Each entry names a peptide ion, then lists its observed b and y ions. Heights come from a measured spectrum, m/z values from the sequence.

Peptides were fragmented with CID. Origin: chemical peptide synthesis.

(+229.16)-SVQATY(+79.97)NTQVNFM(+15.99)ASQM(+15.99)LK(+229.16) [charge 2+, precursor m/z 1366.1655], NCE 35
- 1302.59=100 b9+
- 1330.67=18 y9+
- 1401.66=10 b10+
- 544.33=7 b3+
- 1073.49=7 b7+
- 615.37=6 b4+
- 1208.07=6 y18++
- 922.52=5 y6+
- 1515.70=5 b11+
- 851.49=4 y5+
- 959.44=4 b6+
- 1216.63=4 y8+
- 1429.74=4 y10+
- 1662.77=4 b12+
- 489.36=3 y2+
- 636.40=3 y3+
- 716.41=3 b5+
- 1069.56=3 y7+
- 1174.53=3 b8+
- 1658.84=3 y12+
- 1880.85=3 b14+
- 416.27=2 b2+
- 764.45=2 y4+
- 1008.46=2 y14++
- 1557.80=2 y11+
- 1772.89=2 y13+
- 1809.81=2 b13+
- 1094.50=1 y16++
- 1158.53=1 y17++

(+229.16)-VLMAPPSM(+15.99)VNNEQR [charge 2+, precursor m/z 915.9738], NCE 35
- 644.40=100 b4+
- 1187.55=88 y10+
- 573.36=53 b3+
- 442.32=29 b2+
- 1258.58=24 y11+
- 329.24=18 b1+
- 1389.62=12 y12+
- 1502.71=12 y13+
- 594.28=6 y10++

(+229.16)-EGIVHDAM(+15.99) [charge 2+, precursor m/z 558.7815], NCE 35
- 476.26=100 b7++
- 440.74=94 b6++
- 628.39=47 b4+
- 765.45=46 b5+
- 880.47=27 b6+
- 383.23=25 b5++
- 489.18=21 y4+
- 529.32=19 b3+
- 352.12=16 y3+
- 951.51=13 b7+
- 237.09=12 y2+
- 166.05=7 y1+
- 588.24=5 y5+
- 359.21=3 b1+
- 758.35=2 y7+
- 416.23=1 b2+

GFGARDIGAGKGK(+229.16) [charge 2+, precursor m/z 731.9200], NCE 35
- 376.28=100 y1+
- 746.47=64 y6+
- 489.26=53 b5+
- 618.41=53 y4+
- 974.58=48 y8+
- 703.41=37 y12++
- 717.37=34 b7+
- 845.43=32 b9+
- 1087.56=22 b12+
- 373.74=6 y6++
- 561.39=6 y3+
- 629.88=5 y11++
- 359.19=4 b7++
- 430.28=4 y7++
- 604.28=4 b6+
- 774.39=4 b8+

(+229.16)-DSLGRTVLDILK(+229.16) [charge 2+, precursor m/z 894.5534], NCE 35
- 722.46=100 y11++
- 1186.77=53 y8+
- 602.44=51 y3+
- 830.55=17 y5+
- 376.28=16 y1+
- 593.89=9 y8++
- 489.36=8 y2+
- 717.47=8 y4+
- 345.20=7 b1+
- 1412.83=7 b11+
- 1030.67=6 y7+
- 650.38=4 b10++
- 758.44=4 b5+
- 1071.64=4 b8+
- 706.92=3 b11++
- 929.62=3 y6+
- 1299.75=3 b10+
- 545.31=2 b3+
- 678.94=2 y10++
- 859.48=2 b6+
- 958.55=2 b7+
- 1443.91=2 y11+
- 432.23=1 b2+
- 1243.79=1 y9+

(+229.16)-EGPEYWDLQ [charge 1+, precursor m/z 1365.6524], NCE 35
- 1106.50=100 b7+
- 1219.58=39 b8+
- 805.39=15 b5+
- 991.47=14 b6+
- 642.33=13 b4+
- 1007.45=2 y8+

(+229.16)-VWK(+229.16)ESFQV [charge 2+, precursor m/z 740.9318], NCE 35
- 682.39=100 b7++
- 618.36=51 b6++
- 501.31=37 b4++
- 1152.63=32 y7+
- 544.83=30 b5++
- 329.24=14 b1+
- 966.55=12 y6+
- 609.29=8 y5+
- 1235.72=7 b6+
- 515.32=6 b2+
- 1001.62=5 b4+
- 1088.65=5 b5+
- 872.58=4 b3+
- 576.82=1 y7++

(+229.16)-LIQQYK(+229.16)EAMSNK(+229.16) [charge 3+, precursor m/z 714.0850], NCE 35
- 681.41=100 b7++
- 899.50=71 y11++
- 779.43=44 y5+
- 616.89=40 b6++
- 842.96=38 y10++
- 782.45=36 b9++
- 376.28=35 y1+
- 577.35=32 y3+
- 343.25=27 b1+
- 456.34=21 b2+
- 584.40=20 b3+
- 633.37=20 y7++
- 882.99=17 b11++
- 825.97=15 b10++
- 908.47=14 y6+
- 490.32=13 y2+
- 875.52=11 b5+
- 778.93=4 y9++
- 354.70=1 y4++
- 454.74=1 y6++
- 1232.78=1 b6+

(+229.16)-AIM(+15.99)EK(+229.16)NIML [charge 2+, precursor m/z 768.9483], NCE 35
- 703.40=100 b8++
- 637.88=90 b7++
- 581.34=43 b6++
- 690.37=22 b4+
- 847.53=22 y5+
- 301.21=17 b1+
- 414.29=17 b2+
- 1123.61=10 y7+
- 1236.69=10 y8+
- 976.57=9 y6+
- 524.32=7 b5++
- 561.33=5 b3+
- 376.23=3 y3+
- 490.27=3 y4+
- 618.85=3 y8++
- 488.79=2 y6++
- 1047.63=2 b5+
- 1161.67=2 b6+

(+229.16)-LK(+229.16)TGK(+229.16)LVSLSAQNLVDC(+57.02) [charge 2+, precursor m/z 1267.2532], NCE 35
- 1178.23=100 b16++
- 1071.18=40 b14++
- 1120.72=32 b15++
- 1014.64=24 b13++
- 957.62=17 b12++
- 1427.99=11 b7+
- 814.56=6 b9++
- 858.07=6 b10++
- 1328.92=6 b6+
- 758.02=5 b8++
- 1215.84=5 b5+
- 1106.51=4 y10+
- 1628.11=4 b9+
- 700.51=3 b2+
- 858.58=3 b4+
- 893.59=3 b11++
- 1515.02=3 b8+
- 1096.13=2 y16++
- 1715.14=2 b10+
- 801.56=1 b3+
- 1786.18=1 b11+
- 1914.24=1 b12+

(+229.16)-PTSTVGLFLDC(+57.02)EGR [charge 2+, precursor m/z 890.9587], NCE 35
- 521.21=100 y4+
- 1260.70=95 b10+
- 1066.50=66 y9+
- 772.44=59 b6+
- 1032.59=39 b8+
- 715.42=36 b5+
- 616.35=33 b4+
- 1165.57=26 y10+
- 1145.68=21 b9+
- 1353.65=20 y12+
- 1266.61=19 y11+
- 1549.78=15 b12+
- 515.30=13 b3+
- 636.24=12 y5+
- 749.32=11 y6+
- 428.27=10 b2+
- 896.39=10 y7+
- 1009.48=10 y8+
- 1454.69=10 y13+
- 1606.80=10 b13+
- 1420.73=4 b11+
- 505.24=2 y8++
- 361.18=1 y3+
- 533.75=1 y9++

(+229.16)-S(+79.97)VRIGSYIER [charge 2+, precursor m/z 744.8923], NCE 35
- 724.36=100 y6+
- 1314.67=94 b9+
- 1092.62=86 y9+
- 837.45=73 y7+
- 546.81=55 y9++
- 667.34=54 y5+
- 397.17=48 b1+
- 657.84=45 b9++
- 993.55=36 y8+
- 580.31=35 y4+
- 652.34=35 b3+
- 765.42=19 b4+
- 1185.62=12 b8+
- 304.16=9 y2+
- 593.32=9 b8++
- 417.25=8 y3+
- 496.24=7 b2+
- 822.44=5 b5+
- 536.77=3 b7++
- 1072.54=3 b7+
- 455.24=2 b6++
- 909.48=2 b6+
- 419.23=1 y7++
- 497.28=1 y8++

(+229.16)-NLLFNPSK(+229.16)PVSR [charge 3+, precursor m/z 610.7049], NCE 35
- 686.92=100 b8++
- 570.38=49 b3+
- 828.50=48 b11++
- 500.31=44 y7++
- 831.49=43 b5+
- 458.27=41 y4+
- 717.45=31 b4+
- 457.30=29 b2+
- 999.61=23 y7+
- 630.87=22 y9++
- 344.21=21 b1+
- 557.33=19 y8++
- 743.95=17 y11++
- 815.53=9 y5+
- 784.98=8 b10++
- 1113.66=7 y8+
- 262.15=6 y2+
- 735.45=6 b9++
- 902.56=6 y6+
- 1260.73=4 y9+
- 175.12=3 y1+
- 408.27=3 y5++
- 451.78=3 y6++
- 1015.58=3 b7+
- 361.22=1 y3+

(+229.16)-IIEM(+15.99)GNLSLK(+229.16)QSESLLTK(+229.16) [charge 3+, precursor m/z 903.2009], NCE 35
- 1183.17=100 y17++
- 790.52=67 y5+
- 988.59=67 y14++
- 1134.66=67 y8+
- 343.25=33 b1+
- 376.28=33 y1+
- 477.32=33 y2+
- 585.38=33 b3+
- 590.41=33 y3+
- 746.46=33 y9++
- 851.50=33 b11++
- 960.08=33 y13++
- 1006.60=33 y7+
- 1059.60=33 b15++
- 1126.63=33 y16++